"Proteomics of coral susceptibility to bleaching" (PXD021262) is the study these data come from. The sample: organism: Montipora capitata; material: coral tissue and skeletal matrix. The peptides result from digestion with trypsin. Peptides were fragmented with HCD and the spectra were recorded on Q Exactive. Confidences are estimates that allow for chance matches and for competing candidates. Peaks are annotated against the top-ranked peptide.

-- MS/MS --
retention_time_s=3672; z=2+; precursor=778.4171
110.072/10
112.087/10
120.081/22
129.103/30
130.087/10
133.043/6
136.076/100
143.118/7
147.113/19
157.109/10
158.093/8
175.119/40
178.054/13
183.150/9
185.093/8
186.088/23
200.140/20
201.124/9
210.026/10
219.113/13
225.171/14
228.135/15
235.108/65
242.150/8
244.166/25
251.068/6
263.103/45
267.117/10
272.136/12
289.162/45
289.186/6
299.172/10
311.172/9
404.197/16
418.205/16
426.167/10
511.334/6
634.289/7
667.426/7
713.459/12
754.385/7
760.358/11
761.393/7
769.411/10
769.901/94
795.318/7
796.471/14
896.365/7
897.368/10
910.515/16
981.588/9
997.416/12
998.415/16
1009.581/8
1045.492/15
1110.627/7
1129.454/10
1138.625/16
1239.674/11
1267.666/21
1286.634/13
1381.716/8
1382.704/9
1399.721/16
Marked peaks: 175.119 (y1+), 289.162 (y2+), 418.205 (y3+), 760.358 (y6+), 1045.492 (y9+), 1286.634 (y12+), 1399.721 (y13+), 511.334 (b5+), 667.426 (b7+), 796.471 (b8+), 910.515 (b9+), 1009.581 (b10+), 1138.625 (b11+), 1267.666 (b12+), 1381.716 (b13+), 157.109 (y1-H2O+), 158.093 (y1-NH3+), 272.136 (y2-NH3+), 1382.704 (y13-NH3+), 981.588 (a10+), 1110.627 (a11+), 1239.674 (a12+), 769.411 (parent-H2O++), 769.901 (parent-NH3++), 228.135 (GIG internal), 242.150 (LAG internal), 299.172 (AGIG internal), 112.087 (immonium R-NH3)
Hits:
1. RLAGIGVENVEENR, 0.99
PTMs: none
Chemical formula: C64H110N22O23
Calculated mass: 1554.8114 Da
Error: +5.3 ppm
Bonds covered: 10 of 13
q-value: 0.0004
Observed mass: 1554.820 Da
Order not fixed by the main ion series: A3-I5, G6-V7